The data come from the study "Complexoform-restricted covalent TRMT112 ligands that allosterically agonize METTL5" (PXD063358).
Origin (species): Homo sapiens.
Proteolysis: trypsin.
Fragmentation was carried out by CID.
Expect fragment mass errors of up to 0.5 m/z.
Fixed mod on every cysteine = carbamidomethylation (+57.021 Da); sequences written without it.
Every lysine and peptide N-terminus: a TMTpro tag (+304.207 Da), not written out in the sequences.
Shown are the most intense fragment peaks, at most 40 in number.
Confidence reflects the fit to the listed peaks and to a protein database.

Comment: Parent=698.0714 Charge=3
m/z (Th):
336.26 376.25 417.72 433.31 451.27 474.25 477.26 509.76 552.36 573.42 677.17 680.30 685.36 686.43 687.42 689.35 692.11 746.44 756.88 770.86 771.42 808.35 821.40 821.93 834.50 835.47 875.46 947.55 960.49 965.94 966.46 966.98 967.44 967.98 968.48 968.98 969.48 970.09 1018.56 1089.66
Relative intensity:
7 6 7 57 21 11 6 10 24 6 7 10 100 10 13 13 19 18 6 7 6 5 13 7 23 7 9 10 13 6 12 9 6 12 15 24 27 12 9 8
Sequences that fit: {"ATPLFIAAQEGHTK": "99%"}
Mods: only the fixed ones
Formula: C83[13C]14H156N20[15N]4O26
Error: -2.4 ppm
Share of listed intensity explained: 51%
Species: Homo sapiens
Neutral mass: 2091.192 Da
Fragment assignments: y(1)-18 at 433.31 | y(2) at 552.36 | b(5) at 834.50 | y(1) at 451.27 | precursor-18^3 at 692.11 | y(4) at 746.44 | b(13)^2 at 821.40 | y(3) at 689.35 | b(4) at 687.42 | b(6)^2 at 474.25 | b(6) at 947.55 | b(7)^2 at 509.76 | y(5) at 875.46 | b(7) at 1018.56 | b(8) at 1089.66 | b(12)^2 at 770.86 | b(5)^2 at 417.72 | b(5)+i at 835.47 | b(2) at 477.26 | b(1) at 376.25 | y(8)^2 at 573.42 | y(12)^2 at 808.35